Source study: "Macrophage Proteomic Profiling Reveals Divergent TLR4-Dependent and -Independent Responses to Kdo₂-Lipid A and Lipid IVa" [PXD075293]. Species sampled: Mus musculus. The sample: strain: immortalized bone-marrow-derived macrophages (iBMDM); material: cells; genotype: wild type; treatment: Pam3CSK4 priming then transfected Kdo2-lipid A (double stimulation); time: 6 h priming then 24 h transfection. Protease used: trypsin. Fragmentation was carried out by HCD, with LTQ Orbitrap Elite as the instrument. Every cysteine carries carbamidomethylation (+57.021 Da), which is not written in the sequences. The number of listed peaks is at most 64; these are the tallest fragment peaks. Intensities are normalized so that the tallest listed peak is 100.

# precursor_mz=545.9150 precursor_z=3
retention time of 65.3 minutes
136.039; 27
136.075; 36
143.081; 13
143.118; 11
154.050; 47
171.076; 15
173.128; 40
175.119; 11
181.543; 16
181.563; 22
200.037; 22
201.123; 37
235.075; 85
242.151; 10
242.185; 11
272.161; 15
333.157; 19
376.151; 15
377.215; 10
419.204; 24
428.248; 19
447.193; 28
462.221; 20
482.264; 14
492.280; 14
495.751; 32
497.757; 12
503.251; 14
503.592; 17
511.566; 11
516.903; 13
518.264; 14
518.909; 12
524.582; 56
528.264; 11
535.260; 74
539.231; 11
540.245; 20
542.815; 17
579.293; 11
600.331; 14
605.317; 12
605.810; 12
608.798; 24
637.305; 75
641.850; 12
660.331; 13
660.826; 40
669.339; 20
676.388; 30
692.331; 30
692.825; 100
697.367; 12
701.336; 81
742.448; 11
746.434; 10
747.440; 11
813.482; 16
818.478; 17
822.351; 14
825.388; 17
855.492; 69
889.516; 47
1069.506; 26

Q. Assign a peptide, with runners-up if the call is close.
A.
1. SM(ox)QGFPFYDKPM(ox)R - confident, 99%

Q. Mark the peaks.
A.
- imm. Y, 136.075
- b(2)-CH4SO, 171.076
- y(1), 175.119
- b(2), 235.075
- int(QGF), 333.157
- y(3), 419.204
- y(12)+++, 516.903
- parent-CH4SO+++, 524.582
- y(8)++, 535.260
- parent-NH3+++, 540.245
- y(9)++, 608.798
- y(10)++, 637.305
- y(11)-CH4SO++, 669.339
- y(11)-H2O++, 692.331
- y(11)-NH3++, 692.825
- y(11)++, 701.336
- y(6), 825.388
- y(8), 1069.506